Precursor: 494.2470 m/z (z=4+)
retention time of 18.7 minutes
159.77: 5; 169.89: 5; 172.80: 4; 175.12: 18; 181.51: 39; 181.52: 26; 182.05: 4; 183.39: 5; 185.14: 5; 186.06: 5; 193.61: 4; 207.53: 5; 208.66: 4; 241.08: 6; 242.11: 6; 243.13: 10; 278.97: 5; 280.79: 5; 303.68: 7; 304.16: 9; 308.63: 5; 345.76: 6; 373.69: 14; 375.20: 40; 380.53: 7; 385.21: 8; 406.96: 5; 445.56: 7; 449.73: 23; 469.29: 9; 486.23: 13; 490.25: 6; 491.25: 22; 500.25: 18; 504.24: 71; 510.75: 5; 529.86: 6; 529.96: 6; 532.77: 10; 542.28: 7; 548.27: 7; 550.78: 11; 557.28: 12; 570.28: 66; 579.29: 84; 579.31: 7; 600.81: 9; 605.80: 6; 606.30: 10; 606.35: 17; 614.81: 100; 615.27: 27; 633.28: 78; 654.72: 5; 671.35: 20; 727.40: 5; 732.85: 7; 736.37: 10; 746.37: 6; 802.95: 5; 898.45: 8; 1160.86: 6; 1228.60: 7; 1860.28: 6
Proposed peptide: RIAQHYETTGALEEAER
Chance of being right: 0.99
Elemental formula: C83H132N26O30; Error: -0.7 ppm; Intensity explained: 71%; Bond coverage: 13 of 16; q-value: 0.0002; Protein: Intraflagellar transport protein 172 (IFT172, Q5DM57); Residues: 921-937; Protein's organism: Chlamydomonas reinhardtii; Measured neutral mass: 1972.959 Da; Order not shown by the fragments: R1-Q4
Fragment annotation:
159.77: 5 "n/a"; 169.89: 5 "n/a"; 172.80: 4 "n/a"; 175.12: 18 "y1"; 181.51: 39 "n/a"; 181.52: 26 "n/a"; 182.05: 4 "n/a"; 183.39: 5 "n/a"; 185.14: 5 "n/a"; 186.06: 5 "n/a"; 193.61: 4 "n/a"; 207.53: 5 "n/a"; 208.66: 4 "n/a"; 241.08: 6 "n/a"; 242.11: 6 "n/a"; 243.13: 10 "int(LE)"; 278.97: 5 "n/a"; 280.79: 5 "n/a"; 303.68: 7 "b5++"; 304.16: 9 "y2"; 308.63: 5 "y5-NH3++"; 345.76: 6 "n/a"; 373.69: 14 "y6++"; 375.20: 40 "y3"; 380.53: 7 "n/a"; 385.21: 8 "b6++"; 406.96: 5 "n/a"; 445.56: 7 "n/a"; 449.73: 23 "b7++"; 469.29: 9 "b4"; 486.23: 13 "y4-H2O"; 490.25: 6 "n/a"; 491.25: 22 "b8-H2O++"; 500.25: 18 "b8++"; 504.24: 71 "y4"; 510.75: 5 "n/a"; 529.86: 6 "n/a"; 529.96: 6 "n/a"; 532.77: 10 "n/a"; 542.28: 7 "n/a"; 548.27: 7 "n/a"; 550.78: 11 "b9++"; 557.28: 12 "n/a"; 570.28: 66 "b10-H2O++"; 579.29: 84 "b10++"; 579.31: 7 "n/a"; 600.81: 9 "n/a"; 605.80: 6 "b11-H2O++"; 606.30: 10 "n/a"; 606.35: 17 "b5"; 614.81: 100 "b11++"; 615.27: 27 "y5-H2O"; 633.28: 78 "y5"; 654.72: 5 "n/a"; 671.35: 20 "b12++"; 727.40: 5 "n/a"; 732.85: 7 "n/a"; 736.37: 10 "n/a"; 746.37: 6 "y6"; 802.95: 5 "n/a"; 898.45: 8 "b7"; 1160.86: 6 "n/a"; 1228.60: 7 "b11"; 1860.28: 6 "n/a"

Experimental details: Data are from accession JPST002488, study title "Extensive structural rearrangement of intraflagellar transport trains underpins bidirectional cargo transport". The analysed material came from Chlamydomonas reinhardtii. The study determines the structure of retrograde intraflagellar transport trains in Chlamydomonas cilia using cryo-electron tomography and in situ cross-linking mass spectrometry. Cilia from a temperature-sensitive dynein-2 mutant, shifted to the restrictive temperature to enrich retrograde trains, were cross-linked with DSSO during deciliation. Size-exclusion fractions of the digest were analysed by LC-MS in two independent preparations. Sample details: strain: CC-4422 (dhc1b-3, mt+); genotype: dhc1b-3 temperature-sensitive dynein-2 heavy chain mutant; material: cilia; treatment: 34 °C for 10 hours, in situ DSSO cross-linking; medium: Tris-acetate-phosphate (TAP); extract: DSSO cross-linked peptides, size exclusion chromatography fraction; fraction: SEC C4. Protease: trypsin. Recorded on Orbitrap Eclipse.